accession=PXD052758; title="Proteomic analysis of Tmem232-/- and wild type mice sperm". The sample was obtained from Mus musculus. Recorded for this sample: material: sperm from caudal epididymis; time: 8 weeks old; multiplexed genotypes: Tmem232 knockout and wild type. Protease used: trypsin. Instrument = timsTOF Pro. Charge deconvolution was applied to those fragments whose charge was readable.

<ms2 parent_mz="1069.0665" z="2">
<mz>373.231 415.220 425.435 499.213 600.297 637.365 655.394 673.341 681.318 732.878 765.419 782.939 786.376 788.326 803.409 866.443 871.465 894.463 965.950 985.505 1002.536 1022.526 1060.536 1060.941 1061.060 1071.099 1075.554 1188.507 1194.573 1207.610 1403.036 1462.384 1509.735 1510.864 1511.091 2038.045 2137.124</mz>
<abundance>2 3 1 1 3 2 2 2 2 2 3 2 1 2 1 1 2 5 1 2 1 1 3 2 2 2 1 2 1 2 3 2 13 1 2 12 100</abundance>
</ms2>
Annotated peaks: 1002.536 y8, 871.465 y15++, 2038.045 y18 +PAQ, 637.365 b6, 765.419 b7 +Q, 894.463 b8 +E, 1022.526 b10 +AG, 985.505 y8-NH3, 1060.536 precursor-NH3++, 2137.124 precursor
Ranked matches: {"VPAQQLQEAGILSQEELQR": "very likely"}
PTMs: none
Molecular formula: C91H153N27O32
Calculated mass: 2136.1175 Da
Precursor error: +0.4 ppm
Share of listed intensity explained: 69%
Cleavages seen: 7 of 18
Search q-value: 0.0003
Protein match: Plectin (Plec, Q9QXS1)
Protein positions: 2797-2815
Species: Mus musculus
Observed mass: 2136.118 Da